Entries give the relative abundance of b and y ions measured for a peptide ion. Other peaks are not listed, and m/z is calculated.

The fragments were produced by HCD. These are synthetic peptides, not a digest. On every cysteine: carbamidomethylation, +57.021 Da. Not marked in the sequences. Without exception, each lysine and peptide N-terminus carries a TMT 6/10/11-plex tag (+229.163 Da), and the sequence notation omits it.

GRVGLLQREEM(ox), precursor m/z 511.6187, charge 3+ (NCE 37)
(166.053,52) y1
(222.150,36) b2++
(300.195,14) b4++
(356.737,34) b5++
(413.279,82) b6++
(477.308,100) b7++
(555.359,11) b8++
(684.401,27) b10++
(708.298,30) y5
(821.382,30) y6
(934.466,9) y7
(991.488,11) y8

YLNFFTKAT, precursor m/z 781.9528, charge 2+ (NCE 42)
(393.234,100) b1
(506.318,50) b2
(548.361,31) y3
(620.361,82) b3
(649.408,34) y4
(686.905,16) b7++
(722.424,7) b8++
(767.429,53) b4
(796.477,24) y5
(914.497,32) b5
(943.545,12) y6
(1015.545,22) b6
(1057.588,17) y7
(1170.672,12) y8

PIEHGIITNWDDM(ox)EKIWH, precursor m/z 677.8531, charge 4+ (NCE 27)
(156.077,49) y1
(342.156,21) y2
(353.708,36) b4++
(382.219,100) b5++
(438.761,62) b6++
(440.307,3) b2
(455.240,5) y3
(495.303,26) b7++
(544.792,5) y6++
(545.827,8) b8++
(569.350,23) b3
(602.305,8) y7++
(602.848,10) b9++
(659.819,5) y8++
(695.888,5) b10++
(706.409,8) b4
(714.021,3) y15+++
(752.057,10) b15+++
(752.858,8) y9++
(763.430,8) b5
(789.752,10) b16+++
(809.880,10) y10++
(810.915,8) b12++
(860.404,26) y11++
(876.514,5) b6
(916.946,21) y12++
(973.488,5) y13++
(1001.998,5) y14++

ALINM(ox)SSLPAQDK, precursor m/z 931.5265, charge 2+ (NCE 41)
(301.207,100) b1
(376.276,71) y1
(414.291,88) b2
(491.303,16) y2
(527.375,33) b3
(619.361,11) y3
(641.418,26) b4
(690.398,5) y4
(787.451,47) y5
(788.454,39) b5
(875.486,1) b6
(900.535,8) y6
(987.567,5) y7
(1074.599,2) y8
(1075.602,5) b8

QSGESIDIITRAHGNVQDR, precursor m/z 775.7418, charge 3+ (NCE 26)
(175.119,94) y1
(358.229,25) b1
(445.261,6) b2
(502.282,6) b3
(631.325,25) b4
(688.337,19) y6
(690.379,100) y12++
(715.396,12) b11++
(718.357,25) b5
(819.444,6) b13++
(825.396,19) y7
(831.441,6) b6
(847.950,12) y15++
(896.433,19) y8
(904.976,12) b15++
(940.982,12) y17++
(946.468,81) b7
(984.498,19) y18++
(1018.540,6) b17++
(1059.552,12) b8
(1076.053,50) b18++
(1172.636,6) b9

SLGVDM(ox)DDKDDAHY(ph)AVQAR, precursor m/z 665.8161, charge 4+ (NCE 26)
(175.119,6) y1
(246.156,6) y2
(374.215,4) y3
(462.708,32) y7++
(473.283,6) y4
(487.308,3) b3
(498.227,100) y8++
(528.257,23) y11+++
(544.320,18) y5
(555.740,33) y9++
(566.600,28) y12+++
(586.376,6) b4
(604.942,3) y13+++
(625.305,38) b13+++
(653.954,42) y14+++
(692.296,4) y15+++
(701.403,25) b5
(706.315,15) b14+++
(729.994,8) b15+++
(763.017,5) b16+++
(775.892,21) b10++
(787.350,24) y6
(805.703,7) b17+++
(829.382,5) b18+++
(833.406,61) b11++
(868.924,18) b12++
(924.409,3) y7
(963.465,7) b7
(1078.492,5) b8

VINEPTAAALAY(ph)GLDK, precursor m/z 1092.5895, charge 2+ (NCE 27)
(329.239,39) b1
(376.276,100) y1
(442.323,30) b2
(491.303,16) y2
(556.366,21) b3
(604.387,3) y3
(661.408,17) y4
(685.408,88) b4
(750.389,5) y12++
(782.461,3) b5
(883.509,8) b6
(904.438,12) y5
(928.474,5) y15++
(954.546,18) b7
(975.475,18) y6
(1025.583,21) b8
(1088.559,19) y7
(1096.620,20) b9
(1159.596,18) y8
(1209.704,16) b10
(1230.633,14) y9
(1280.741,8) b11
(1301.670,7) y10
(1402.718,3) y11
(1499.771,39) y12
(1523.771,4) b12
(1628.813,4) y13
(1693.876,4) b14
(1742.856,8) y14
(1808.903,21) b15
(1855.940,9) y15

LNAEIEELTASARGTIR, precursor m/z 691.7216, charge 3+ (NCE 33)
(175.119,100) y1
(337.209,6) y6++
(343.254,38) b1
(416.243,9) y8++
(446.272,15) y4
(457.297,9) b2
(523.309,54) y10++
(528.334,15) b3
(587.831,33) y11++
(652.352,6) y12++
(657.377,78) b4
(708.894,26) y13++
(770.461,31) b5
(773.415,9) y14++
(808.934,15) y15++
(814.446,37) b13++
(865.955,28) y16++
(893.481,24) b15++
(899.504,35) b6
(950.023,32) b16++
(1028.546,47) b7
(1141.630,6) b8

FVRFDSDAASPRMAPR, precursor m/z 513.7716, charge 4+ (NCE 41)
(175.119,34) y1
(272.172,21) y2
(316.708,18) b3++
(343.209,15) y3
(364.205,13) y6++
(377.239,33) b1
(407.721,7) y7++
(443.240,8) y8++
(447.755,53) b5++
(474.249,35) y4
(476.307,21) b2
(478.758,75) y9++
(491.271,6) b6++
(526.260,2) y14+++
(526.946,13) b12+++
(536.272,13) y10++
(548.785,100) b7++
(559.283,3) y15+++
(570.626,5) b13+++
(579.788,36) y11++
(584.303,35) b8++
(594.305,4) b14+++
(619.822,19) b9++
(626.656,3) b15+++
(637.301,12) y12++
(663.338,10) b10++
(710.836,9) y13++
(727.403,1) y6
(1096.562,2) b7
(1167.600,1) b8